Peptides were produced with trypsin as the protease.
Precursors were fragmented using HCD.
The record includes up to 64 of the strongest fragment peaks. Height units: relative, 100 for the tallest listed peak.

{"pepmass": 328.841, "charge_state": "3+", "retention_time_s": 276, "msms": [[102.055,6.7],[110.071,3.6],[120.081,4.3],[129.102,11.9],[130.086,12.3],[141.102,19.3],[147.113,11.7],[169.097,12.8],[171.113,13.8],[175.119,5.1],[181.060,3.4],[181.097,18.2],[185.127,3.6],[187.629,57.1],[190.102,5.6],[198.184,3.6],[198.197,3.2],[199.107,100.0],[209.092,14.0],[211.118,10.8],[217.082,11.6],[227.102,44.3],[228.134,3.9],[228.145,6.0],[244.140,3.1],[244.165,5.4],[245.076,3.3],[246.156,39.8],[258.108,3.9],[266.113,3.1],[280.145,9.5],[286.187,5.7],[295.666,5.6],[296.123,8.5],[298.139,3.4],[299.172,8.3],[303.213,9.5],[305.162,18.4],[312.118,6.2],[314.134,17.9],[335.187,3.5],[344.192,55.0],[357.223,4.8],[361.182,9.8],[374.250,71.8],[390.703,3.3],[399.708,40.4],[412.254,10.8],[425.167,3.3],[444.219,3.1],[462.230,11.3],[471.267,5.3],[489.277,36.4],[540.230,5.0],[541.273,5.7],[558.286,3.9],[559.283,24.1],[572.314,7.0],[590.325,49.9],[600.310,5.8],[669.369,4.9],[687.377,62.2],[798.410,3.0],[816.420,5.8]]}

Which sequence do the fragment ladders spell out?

A neutral mass of 983.501 Da follows from the precursor at m/z 328.841 with charge 3+.

y series, read from the C-terminus, beginning at water plus a proton (19.018):
y1 147.113: +128.095 = K
y2 303.213: +156.100 = R
y3 374.250: +71.037 = A
y4 489.277: +115.027 = D
y5 590.325: +101.048 = T
y6 687.377: +97.052 = P
y7 816.420: +129.043 = E
Subtracting the last y ion from MH+: 168.09 = possibly A + P

With a proton (1.007) as the starting point, the b ladder from the N-terminus reads:
b2 169.097: +168.090 = possibly A + P
b3 298.139: +129.042 = E

Combined: (168.090 Da)EPTDARK. These steps give only the mass of each gap.

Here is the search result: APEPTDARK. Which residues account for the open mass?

168.090: AP, 168.090 by calculation
The whole peptide comes to 983.504 Da, against 983.501 measured.

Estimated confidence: confident
Ion assignments:
m/z 147.113: y1
m/z 303.213: y2
m/z 374.250: y3
m/z 187.629: y3 2+
m/z 489.277: y4
m/z 590.325: y5
m/z 295.666: y5 2+
m/z 687.377: y6
m/z 344.192: y6 2+
m/z 816.420: y7
m/z 305.162: y8 3+
m/z 169.097: b2
m/z 298.139: b3
m/z 129.102: y1-H2O
m/z 130.086: y1-NH3
m/z 286.187: y2-NH3
m/z 357.223: y3-NH3
m/z 471.267: y4-H2O
m/z 572.314: y5-H2O
m/z 669.369: y6-H2O
m/z 335.187: y6-H2O 2+
m/z 798.410: y7-H2O
m/z 399.708: y7-H2O 2+
m/z 141.102: a2
m/z 171.113: internal PT-CO
m/z 181.097: internal PT-H2O
m/z 199.107: internal PT
m/z 209.092: internal PE-H2O
m/z 217.082: internal TD
m/z 227.102: internal PE
m/z 228.145: internal AR
m/z 296.123: internal PTD-H2O
m/z 314.134: internal PTD
m/z 444.219: internal TDAR
m/z 540.230: internal PEPTD
m/z 541.273: internal PTDAR
m/z 102.055: imm E